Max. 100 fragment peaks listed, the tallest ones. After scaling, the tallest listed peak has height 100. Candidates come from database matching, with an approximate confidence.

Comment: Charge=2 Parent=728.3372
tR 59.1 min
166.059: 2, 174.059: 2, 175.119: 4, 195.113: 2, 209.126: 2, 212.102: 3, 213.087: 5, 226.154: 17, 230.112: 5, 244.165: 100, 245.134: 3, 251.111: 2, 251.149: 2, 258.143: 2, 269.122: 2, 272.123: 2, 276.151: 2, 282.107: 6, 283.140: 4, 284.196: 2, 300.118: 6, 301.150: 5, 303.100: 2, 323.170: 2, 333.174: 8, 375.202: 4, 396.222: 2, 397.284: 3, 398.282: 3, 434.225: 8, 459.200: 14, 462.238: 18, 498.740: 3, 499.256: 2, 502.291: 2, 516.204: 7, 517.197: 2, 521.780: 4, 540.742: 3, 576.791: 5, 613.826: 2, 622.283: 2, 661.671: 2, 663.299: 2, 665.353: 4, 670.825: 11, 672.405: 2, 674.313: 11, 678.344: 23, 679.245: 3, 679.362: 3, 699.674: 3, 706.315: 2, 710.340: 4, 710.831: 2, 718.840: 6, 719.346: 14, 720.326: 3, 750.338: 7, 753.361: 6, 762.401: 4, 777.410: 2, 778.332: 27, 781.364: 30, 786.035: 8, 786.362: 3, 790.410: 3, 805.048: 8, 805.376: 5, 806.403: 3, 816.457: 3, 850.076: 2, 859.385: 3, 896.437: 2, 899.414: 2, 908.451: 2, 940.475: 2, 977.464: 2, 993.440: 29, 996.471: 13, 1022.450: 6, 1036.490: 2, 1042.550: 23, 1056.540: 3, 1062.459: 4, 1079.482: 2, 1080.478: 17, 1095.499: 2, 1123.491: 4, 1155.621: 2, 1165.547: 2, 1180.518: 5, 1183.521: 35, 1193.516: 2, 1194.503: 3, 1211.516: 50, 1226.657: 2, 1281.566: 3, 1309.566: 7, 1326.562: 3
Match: DREDYVPFTGEK
How sure: 99%
Also possible: none found
Elemental formula: C64H94N16O23
Neutral mass: 1454.660 Da
Order taken from the database: R2-D4, P7-F8
Identified fragments:
y2-H2O 258.14
y2 276.15
y3 333.17
y4 434.23
b4 516.20
y11^2+ 670.83
y6 678.34
precursor-H2O^2+ 719.35
a6 750.34
y7 777.41
b6 778.33
y8 940.48
b8 1022.45
a9 1095.50
b9 1123.49
b10 1180.52
a11 1281.57
b11 1309.57

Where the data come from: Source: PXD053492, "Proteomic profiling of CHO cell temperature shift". Sample source (organism): Cricetulus griseus. Enzyme: trypsin. Peptides were fragmented with HCD and the spectra were recorded on Orbitrap Eclipse.